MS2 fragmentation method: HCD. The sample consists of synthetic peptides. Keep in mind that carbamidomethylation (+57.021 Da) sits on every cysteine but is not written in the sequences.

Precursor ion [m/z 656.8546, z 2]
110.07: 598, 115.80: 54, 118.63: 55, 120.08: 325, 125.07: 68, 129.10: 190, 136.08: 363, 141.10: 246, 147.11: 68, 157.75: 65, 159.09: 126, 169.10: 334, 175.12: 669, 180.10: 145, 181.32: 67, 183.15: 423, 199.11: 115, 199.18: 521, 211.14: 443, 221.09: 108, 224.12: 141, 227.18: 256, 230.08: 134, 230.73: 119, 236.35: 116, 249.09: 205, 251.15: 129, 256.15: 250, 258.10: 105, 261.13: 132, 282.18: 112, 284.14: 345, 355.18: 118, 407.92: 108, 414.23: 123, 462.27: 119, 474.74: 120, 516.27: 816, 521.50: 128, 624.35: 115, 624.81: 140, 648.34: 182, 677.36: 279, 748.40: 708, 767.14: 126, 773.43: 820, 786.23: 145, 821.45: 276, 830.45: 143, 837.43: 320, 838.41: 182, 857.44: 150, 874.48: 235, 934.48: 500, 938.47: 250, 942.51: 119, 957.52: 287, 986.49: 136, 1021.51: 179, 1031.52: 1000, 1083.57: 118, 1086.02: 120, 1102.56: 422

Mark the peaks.
Imm-W	159.09
y1	175.12
a2	183.15
b2	211.14
b3	282.18
int APW	355.18
y4	462.27
y9 2+	516.27
precursor-NH3 2+	648.34
y6	677.36
y7	748.40
y8	934.48
b10-H2O	1021.51
y9	1031.52
y10	1102.56

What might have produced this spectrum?
IPAPWANTTSVR
Estimated probability: 0.99

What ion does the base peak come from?
m/z 1031.52 is due to y9, that is, the last 9 residues (PWANTTSVR), charge 1+.

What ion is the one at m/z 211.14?
The peak at m/z 211.14 is the ion b2, which here means the first 2 residues (IP), charge 1+.

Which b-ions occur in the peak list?
b2 and b3.